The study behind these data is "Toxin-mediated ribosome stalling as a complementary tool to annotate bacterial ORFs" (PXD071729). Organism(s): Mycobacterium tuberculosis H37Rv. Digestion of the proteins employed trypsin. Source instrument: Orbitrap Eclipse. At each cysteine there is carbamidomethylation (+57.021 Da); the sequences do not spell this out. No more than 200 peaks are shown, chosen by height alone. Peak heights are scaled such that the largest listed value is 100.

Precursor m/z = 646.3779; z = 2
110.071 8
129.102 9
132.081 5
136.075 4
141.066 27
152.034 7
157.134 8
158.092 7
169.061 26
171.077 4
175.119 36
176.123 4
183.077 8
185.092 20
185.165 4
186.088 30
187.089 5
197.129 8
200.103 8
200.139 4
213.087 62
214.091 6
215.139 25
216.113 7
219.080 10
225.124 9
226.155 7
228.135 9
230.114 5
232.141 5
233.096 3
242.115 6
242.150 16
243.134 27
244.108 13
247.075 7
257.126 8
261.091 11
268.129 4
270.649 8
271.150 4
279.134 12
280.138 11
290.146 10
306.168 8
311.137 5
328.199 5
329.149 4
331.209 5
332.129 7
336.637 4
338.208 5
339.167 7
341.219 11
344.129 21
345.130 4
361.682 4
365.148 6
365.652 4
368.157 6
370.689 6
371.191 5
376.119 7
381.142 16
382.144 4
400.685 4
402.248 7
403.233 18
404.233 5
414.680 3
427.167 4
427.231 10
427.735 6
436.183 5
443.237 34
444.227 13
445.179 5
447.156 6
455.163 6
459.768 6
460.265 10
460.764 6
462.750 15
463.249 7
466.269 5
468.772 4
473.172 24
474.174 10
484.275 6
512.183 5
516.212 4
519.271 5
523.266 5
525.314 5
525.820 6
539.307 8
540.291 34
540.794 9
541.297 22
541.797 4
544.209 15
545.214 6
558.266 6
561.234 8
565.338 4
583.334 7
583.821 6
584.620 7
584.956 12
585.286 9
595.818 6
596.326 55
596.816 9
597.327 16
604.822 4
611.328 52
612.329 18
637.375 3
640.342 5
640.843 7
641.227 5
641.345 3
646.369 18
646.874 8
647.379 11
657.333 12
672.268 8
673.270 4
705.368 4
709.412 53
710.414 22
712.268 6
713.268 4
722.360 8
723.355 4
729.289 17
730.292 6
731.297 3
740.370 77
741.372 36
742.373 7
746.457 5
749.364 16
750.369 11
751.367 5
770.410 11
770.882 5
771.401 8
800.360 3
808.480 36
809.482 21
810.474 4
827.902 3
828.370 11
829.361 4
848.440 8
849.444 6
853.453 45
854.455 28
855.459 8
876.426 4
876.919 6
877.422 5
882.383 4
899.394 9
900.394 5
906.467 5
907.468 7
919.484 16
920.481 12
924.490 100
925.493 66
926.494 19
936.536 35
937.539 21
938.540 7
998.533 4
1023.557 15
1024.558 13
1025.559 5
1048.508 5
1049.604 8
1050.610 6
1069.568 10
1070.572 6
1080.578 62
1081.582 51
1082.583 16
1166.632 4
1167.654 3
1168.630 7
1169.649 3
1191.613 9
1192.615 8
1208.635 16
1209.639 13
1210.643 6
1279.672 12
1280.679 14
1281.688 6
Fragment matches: 175.119 [y1 +R]; 331.209 [y3 +GV]; 402.248 [y4 +A]; 539.307 [y5 +H]; 596.326 [y6 +G]; 709.412 [y7 +L]; 808.480 [y8 +V]; 936.536 [y9 +Q]; 468.772 [y9(2+)]; 525.314 [y10(2+) +I]; 243.134 [b2 +EL]; 484.275 [b4 +IQ]; 158.092 [y1-17]; 460.265 [y9-17(2+)]; 225.124 [b2-18]; 338.208 [b3-18]; 466.269 [b4-18]; 565.338 [b5-18]; 215.139 [a2]; 637.375 [prec-18(2+)]; 228.135 [int AGV]; 341.219 [int IQV]; 110.071 [immonium H]; 176.123 [y1 iso1]; 460.764 [y9-17(2+) iso1]; 525.820 [y10(2+) iso1]; 597.327 [y6 iso1]; 710.414 [y7 iso1]; 809.482 [y8 iso1]; 937.539 [y9 iso1]; 938.540 [y9 iso2]
Putative peptide: ELIQVLGHAGVR
Match confidence: high, 99%
Modified residues: none; Elemental formula: C57H98N18O16; Monoisotopic mass: 1290.7408 Da; Error: +0.3 ppm; Matched intensity: 20%; Cleavages seen: 9 of 11; Protein match: Multidrug efflux system ATP-binding protein Rv1218c (Rv1218c, O86311); Organism: Mycobacterium tuberculosis; Observed mass: 1290.741 Da; Order not shown by the fragments: E1-L2, G10-V11
Likely interfering peptide: ANPDMEAQGVAIEAHLDR (3+), giving 186.088 [b2]; 290.146 [y2]; 403.233 [y3]; 540.291 [y4]; 611.328 [y5]; 729.289 [b7]; 740.370 [y6]; 853.453 [y7]; 924.490 [y8]; 1023.557 [y9]; 1080.578 [y10]; 1208.635 [y11]; 1279.672 [y12]